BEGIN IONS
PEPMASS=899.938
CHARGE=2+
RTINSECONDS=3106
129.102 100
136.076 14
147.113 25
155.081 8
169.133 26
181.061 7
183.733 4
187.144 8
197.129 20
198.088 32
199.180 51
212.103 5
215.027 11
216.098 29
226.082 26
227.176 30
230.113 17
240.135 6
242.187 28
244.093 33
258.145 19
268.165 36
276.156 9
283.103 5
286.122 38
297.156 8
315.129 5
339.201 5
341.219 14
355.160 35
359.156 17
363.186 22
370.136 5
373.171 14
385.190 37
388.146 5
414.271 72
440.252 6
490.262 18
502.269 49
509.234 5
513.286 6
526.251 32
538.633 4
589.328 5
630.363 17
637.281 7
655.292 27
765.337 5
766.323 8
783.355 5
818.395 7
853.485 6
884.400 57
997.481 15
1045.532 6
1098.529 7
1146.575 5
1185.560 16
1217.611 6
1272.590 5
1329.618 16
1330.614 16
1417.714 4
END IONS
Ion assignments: y1 +K 147.113, y2 +E 276.156, y3 +S 363.186, y4 +Y 526.251, y5 +E 655.292, y6 +Q 783.355, y7 +T 884.400, y8 +I 997.481, y9 +T 1098.529, y10 +S 1185.560, y11 +S 1272.590, y12 +G 1329.618, b2 +LL 227.176, b3 +N 341.219, y1-H2O 129.102, y2-H2O 258.145, y5-H2O 637.281, y6-H2O 765.337, y6-NH3 766.323, a2 199.180, int(TQE) 359.156, int(NEGS) 388.146, imm Y 136.076, y12 iso1 1330.614
Peptide matches:
1. LLNEGSSTITQEYSEK [near certain, 99%]
Modified residues: none
Intensity explained: 44%
Bonds covered: 14 of 15
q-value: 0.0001

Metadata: Taxon: Saccharomyces cerevisiae. The protease used was trypsin. Tandem mass spectra were obtained on Q Exactive HF.